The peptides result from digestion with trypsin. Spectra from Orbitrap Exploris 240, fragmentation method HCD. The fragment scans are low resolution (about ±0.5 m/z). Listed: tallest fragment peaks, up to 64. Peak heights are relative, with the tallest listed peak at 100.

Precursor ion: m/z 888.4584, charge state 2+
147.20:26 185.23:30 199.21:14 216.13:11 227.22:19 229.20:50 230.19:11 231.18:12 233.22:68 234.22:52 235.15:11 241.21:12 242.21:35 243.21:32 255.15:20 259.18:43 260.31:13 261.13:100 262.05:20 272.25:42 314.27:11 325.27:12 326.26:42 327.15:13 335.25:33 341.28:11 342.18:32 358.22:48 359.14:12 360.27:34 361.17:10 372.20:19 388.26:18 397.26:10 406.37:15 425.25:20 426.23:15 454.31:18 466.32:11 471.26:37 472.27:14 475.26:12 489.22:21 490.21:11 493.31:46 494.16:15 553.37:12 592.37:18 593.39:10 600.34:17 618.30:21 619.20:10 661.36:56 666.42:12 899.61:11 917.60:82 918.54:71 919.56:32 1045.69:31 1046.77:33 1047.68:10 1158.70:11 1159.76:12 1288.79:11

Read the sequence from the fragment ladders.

The 2+ precursor at m/z 888.4584 corresponds to a neutral mass of 1774.902 Da.

Here is the y series, read from the C-terminus and starting from water plus a proton (19.018):
y1 147.20: +128.18 = K/Q
y2 234.22: +87.02 = S
y3 335.25: +101.03 = T
y4 406.37: +71.12 = A
y5 493.31: +86.94 = S
y6 592.37: +99.06 = V
y? 917.60: +325.23 = a stretch of undetermined residues
y? 1045.69: +128.09 = K/Q
y? 1158.70: +113.01 = L/I
Whole peptide (MH+) minus the last y ion: 617.21 = a stretch of undetermined residues

b series, N-terminal end first, starting from the mass of a proton (1.007):
b2 261.13: +260.12 = possibly E + M, or F + L/I, or L/I + M(+15.99), or P + Y
b3 360.27: +99.14 = V
b4 489.22: +128.95 = E
b5 618.30: +129.08 = E

From these steps alone: {260.12}VEEL(K/Q){325.23}VSATS(K/Q). L is written for L/I.

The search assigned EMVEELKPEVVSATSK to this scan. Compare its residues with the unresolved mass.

260.12 Da is EM, whose residues add up to 260.083.
325.23 Da is PEV, whose residues add up to 325.164.
Peptide mass: 1774.902 Da (calculated).

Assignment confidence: 99%
Peaks accounted for: b2 (261.13); y9 (917.60); a2 (233.22); y2 (234.22); y5 (493.31); b4-H2O (471.26); b3 (360.27); y3 (335.25); b3-H2O (342.18); y10 (1045.69); y1 (147.20); b4 (489.22); b5 (618.30); y6 (592.37); y4-H2O (388.26); b5-H2O (600.34); y5 13C (494.16); y4 (406.37); b4-H2O 13C (472.27); y5-H2O (475.26); y2-H2O (216.13); y11 (1158.70); b5 13C (619.20); b3 13C (361.17)